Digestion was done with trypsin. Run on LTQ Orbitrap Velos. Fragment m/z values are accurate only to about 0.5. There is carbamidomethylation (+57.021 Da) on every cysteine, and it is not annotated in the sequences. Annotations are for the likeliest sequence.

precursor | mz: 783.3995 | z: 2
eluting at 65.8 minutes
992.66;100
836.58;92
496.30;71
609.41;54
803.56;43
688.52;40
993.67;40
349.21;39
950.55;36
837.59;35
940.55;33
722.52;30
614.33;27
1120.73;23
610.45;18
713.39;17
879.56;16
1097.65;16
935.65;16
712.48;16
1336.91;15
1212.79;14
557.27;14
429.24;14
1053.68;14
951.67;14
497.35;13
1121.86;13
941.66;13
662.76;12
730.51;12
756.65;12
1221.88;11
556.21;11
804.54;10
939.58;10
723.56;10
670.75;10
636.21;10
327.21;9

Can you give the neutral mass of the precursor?
Multiplying (m/z − 1.00728) by 2 gives a neutral mass of 1564.784 Da.

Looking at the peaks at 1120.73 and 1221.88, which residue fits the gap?
Observed difference: 101.15. Matching residue: threonine (T). Residue mass: 101.05.

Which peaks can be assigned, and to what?
- y3+, 349.21
- y4+, 496.30
- y5+, 609.41
- y6+, 722.52
- y7+, 836.58
- y8+, 935.65
- y9+, 992.66
- y10+, 1120.73
- y11+, 1221.88
- y12+, 1336.91
- b7+, 730.51
- b3-H2O+, 327.21
- b4-NH3+, 429.24
- b5-H2O+, 556.21
- b5-NH3+, 557.27
- b6-NH3+, 614.33
- b7-H2O+, 712.48
- b7-NH3+, 713.39
- b9-H2O+, 939.58
- b9-NH3+, 940.55
- b10-NH3+, 1053.68
- y4+ M+1, 497.35
- y5+ M+1, 610.45
- y6+ M+1, 723.56
- y7+ M+1, 837.59
- b9-NH3+ M+1, 941.66
- y9+ M+1, 993.67
- y10+ M+1, 1121.86

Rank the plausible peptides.
1) QTDTQGVNLLFSSR (confidence 99%)

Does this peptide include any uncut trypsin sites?
Missed cleavages: none.